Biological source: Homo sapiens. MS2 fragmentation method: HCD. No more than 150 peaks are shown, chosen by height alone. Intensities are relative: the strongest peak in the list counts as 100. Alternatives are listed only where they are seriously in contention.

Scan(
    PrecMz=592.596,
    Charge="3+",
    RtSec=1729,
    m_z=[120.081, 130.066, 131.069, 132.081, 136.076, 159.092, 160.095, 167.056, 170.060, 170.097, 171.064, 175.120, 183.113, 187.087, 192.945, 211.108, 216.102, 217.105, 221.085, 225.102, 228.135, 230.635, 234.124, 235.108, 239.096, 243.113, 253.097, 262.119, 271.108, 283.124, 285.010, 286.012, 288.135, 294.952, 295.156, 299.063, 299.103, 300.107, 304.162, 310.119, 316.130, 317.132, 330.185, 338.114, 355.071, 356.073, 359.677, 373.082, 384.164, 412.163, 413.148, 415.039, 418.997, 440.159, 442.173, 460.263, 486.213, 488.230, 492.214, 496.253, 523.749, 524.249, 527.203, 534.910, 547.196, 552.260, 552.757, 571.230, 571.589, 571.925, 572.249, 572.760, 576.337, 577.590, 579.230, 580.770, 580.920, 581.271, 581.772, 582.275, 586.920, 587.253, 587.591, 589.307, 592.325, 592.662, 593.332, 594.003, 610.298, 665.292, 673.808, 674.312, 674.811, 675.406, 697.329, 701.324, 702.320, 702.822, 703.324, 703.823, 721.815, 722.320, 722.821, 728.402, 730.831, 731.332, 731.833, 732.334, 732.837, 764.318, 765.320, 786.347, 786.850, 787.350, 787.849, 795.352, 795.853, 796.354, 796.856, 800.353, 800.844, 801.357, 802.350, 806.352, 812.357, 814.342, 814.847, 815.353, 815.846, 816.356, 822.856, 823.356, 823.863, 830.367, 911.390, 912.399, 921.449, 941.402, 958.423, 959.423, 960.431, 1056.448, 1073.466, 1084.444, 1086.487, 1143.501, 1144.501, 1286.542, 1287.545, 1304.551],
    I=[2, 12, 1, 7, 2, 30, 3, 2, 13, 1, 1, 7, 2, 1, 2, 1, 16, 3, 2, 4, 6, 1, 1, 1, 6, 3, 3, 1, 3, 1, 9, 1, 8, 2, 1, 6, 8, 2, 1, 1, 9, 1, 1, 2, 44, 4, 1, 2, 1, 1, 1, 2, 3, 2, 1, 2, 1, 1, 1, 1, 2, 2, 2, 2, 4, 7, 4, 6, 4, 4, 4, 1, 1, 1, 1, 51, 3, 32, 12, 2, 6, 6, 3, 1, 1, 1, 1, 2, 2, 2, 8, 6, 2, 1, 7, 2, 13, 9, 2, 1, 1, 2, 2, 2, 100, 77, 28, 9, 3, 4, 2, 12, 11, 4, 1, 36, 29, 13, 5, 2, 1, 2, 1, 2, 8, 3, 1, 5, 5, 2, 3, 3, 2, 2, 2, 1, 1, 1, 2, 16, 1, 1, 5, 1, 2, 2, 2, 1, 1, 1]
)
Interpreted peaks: 159.092 immonium W, 160.095 immonium W 13C, 175.120 y1, 230.635 y3++, 288.135 a2, 295.156 y4++, 304.162 y2, 316.130 b2, 317.132 b2 13C, 359.677 y5++, 412.163 b4-H2O, 460.263 y3, 488.230 y7++, 523.749 y8++, 524.249 y8++ 13C, 552.260 y9++, 552.757 y9++ 13C, 580.770 y10++, 581.271 y10++ 13C, 581.772 y10++ 13C2, 582.275 y10++ 13C3, 586.920 p-NH3+++, 587.253 p-NH3+++ 13C, 587.591 p-NH3+++ 13C2, 589.307 y4, 665.292 y11-NH3++, 673.808 y11++, 674.312 y11++ 13C, 674.811 y11++ 13C2, 701.324 y5-NH3, 702.320 y12++, 702.822 y12++ 13C, 703.324 y12++ 13C2, 703.823 y12++ 13C3, 722.320 y13-NH3++, 722.821 y13-NH3++ 13C, 730.831 y13++, 731.332 y13++ 13C, 731.833 y13++ 13C2, 732.334 y13++ 13C3, 786.347 y14-H2O++, 786.850 y14-H2O++ 13C, 787.350 y14-H2O++ 13C2, 787.849 y14-H2O++ 13C3, 795.352 y14++, 795.853 y14++ 13C, 796.354 y14++ 13C2, 796.856 y14++ 13C3, 830.367 y6-NH3, 911.390 b9-H2O, 912.399 b9-H2O 13C, 958.423 y7-NH3, 1086.487 y9-NH3, 1143.501 y10-NH3, 1144.501 y10-NH3 13C
Possible identities:
  WEGGWGGAQEEERER [99%]
Matched intensity: 65%; Backbone bonds with an ion: 13 of 14; Measured neutral mass: 1774.766 Da